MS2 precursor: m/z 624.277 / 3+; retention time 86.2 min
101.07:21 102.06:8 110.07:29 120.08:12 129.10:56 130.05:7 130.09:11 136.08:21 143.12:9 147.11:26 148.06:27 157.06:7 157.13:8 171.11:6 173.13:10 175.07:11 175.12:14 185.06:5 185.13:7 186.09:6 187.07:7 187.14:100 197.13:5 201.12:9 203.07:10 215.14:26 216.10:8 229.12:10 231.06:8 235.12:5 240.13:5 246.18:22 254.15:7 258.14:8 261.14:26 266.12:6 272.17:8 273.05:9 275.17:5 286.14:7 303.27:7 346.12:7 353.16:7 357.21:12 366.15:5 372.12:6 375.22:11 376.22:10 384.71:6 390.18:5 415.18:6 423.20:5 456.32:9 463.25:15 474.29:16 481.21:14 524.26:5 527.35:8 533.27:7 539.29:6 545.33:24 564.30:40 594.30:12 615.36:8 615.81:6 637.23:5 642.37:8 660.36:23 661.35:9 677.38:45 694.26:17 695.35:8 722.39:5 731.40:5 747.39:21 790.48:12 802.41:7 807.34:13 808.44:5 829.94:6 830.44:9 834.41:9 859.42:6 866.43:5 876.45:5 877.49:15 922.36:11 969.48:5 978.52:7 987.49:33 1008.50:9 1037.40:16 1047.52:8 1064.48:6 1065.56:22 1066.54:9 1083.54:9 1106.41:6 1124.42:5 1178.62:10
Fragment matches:
147.11,y_1
246.18,y_2
375.22,y_3
474.29,y_4
545.33,y_5
660.36,y_6
747.39,y_7
834.41,y_8
1064.48,y_10
273.05,b_2
372.12,b_3
637.23,b_5
694.26,b_6
807.34,b_7
922.36,b_8
1037.40,b_9
1124.42,b_10
129.10,y_1-18
130.09,y_1-17
357.21,y_3-18
1106.41,b_10-18
286.14,internal GID
415.18,internal DAVE
423.20,internal HGID
101.07,imm Q
102.06,imm E
110.07,imm H
Leading candidate: C[+39.9949]EVQHGIDDSSDAVEVK (fair)

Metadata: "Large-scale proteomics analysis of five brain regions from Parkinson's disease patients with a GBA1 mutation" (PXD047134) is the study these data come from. Derived from Homo sapiens. The sample: material: brain tissue; clinical group: idiopathic Parkinson's disease. The proteins underwent trypsin digestion. Precursors were fragmented using HCD; instrument: Q Exactive HF.